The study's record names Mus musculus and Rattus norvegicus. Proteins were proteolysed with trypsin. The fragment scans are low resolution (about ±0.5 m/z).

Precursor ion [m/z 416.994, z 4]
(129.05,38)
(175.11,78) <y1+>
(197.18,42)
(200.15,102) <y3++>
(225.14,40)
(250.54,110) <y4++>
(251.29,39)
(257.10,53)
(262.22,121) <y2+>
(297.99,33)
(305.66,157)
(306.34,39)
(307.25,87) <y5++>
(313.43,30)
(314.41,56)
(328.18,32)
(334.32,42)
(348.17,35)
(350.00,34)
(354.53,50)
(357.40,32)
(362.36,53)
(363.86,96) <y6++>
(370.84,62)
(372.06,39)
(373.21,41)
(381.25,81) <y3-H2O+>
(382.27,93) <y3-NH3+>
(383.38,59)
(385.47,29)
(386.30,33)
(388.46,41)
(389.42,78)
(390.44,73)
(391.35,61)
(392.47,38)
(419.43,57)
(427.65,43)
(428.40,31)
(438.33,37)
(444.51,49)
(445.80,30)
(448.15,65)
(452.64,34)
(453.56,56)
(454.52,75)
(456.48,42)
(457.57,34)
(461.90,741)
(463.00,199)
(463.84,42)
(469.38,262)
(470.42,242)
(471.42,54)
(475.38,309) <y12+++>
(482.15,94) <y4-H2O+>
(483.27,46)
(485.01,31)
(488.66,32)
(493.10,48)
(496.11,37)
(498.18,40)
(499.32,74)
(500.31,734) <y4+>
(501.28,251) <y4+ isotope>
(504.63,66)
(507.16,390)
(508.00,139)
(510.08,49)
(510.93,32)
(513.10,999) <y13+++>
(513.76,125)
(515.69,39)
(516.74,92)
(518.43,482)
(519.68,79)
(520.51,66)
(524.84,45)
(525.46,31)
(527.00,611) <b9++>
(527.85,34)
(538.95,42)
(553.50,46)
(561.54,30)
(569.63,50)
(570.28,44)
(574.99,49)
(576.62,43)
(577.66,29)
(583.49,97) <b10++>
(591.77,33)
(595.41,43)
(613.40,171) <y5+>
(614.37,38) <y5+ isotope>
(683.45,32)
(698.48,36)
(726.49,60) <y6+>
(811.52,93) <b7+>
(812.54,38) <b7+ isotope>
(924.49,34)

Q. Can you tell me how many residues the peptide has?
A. Residues: 14.

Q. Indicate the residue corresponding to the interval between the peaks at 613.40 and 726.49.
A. Between the peaks lies a gap of 113.09, matching leucine or isoleucine (L/I), for which the residue mass is 113.08.

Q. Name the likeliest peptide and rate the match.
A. KINRDIAQLLTHSR
Confidence: confident